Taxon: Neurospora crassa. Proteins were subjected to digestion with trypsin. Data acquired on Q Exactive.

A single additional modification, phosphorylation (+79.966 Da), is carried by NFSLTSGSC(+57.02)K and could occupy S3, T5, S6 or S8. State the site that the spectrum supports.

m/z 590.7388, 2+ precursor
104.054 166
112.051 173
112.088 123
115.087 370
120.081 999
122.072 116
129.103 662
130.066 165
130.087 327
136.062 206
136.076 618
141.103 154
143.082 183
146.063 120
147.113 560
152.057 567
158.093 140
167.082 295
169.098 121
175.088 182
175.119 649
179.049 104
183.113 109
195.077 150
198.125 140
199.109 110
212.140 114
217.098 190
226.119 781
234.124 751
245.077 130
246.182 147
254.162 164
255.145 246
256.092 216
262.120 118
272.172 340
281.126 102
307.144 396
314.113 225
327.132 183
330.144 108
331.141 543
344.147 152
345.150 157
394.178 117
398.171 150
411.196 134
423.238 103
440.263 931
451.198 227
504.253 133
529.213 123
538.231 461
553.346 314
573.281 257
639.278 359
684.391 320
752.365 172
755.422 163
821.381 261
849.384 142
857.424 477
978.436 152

The modification is assigned to S3: NFS(+79.97)LTSGSC(+57.02)K. S3 fits y6 at 639.278 and y7 at 752.365; the alternative, T5, fails to. The assignment to S3 agrees with y5 at 538.231, y6 at 639.278 and y7 at 752.365, while the assignment to S6 does not. Modification at S3 explains y4 at 451.198, y5 at 538.231 and y6 at 639.278; modification at S8 does not.

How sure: confident
Matched peaks: 120.081 (imm(F)); 129.103 (y1-H2O); 130.087 (y1-NH3); 147.113 (y1); 234.124 (a2); 262.120 (b2); 307.144 (y2); 331.141 (b3-H3PO4); 394.178 (y3); 411.196 (y8-H3PO4²⁺); 451.198 (y4); 538.231 (y5); 639.278 (y6); 752.365 (y7); 821.381 (y8-H3PO4)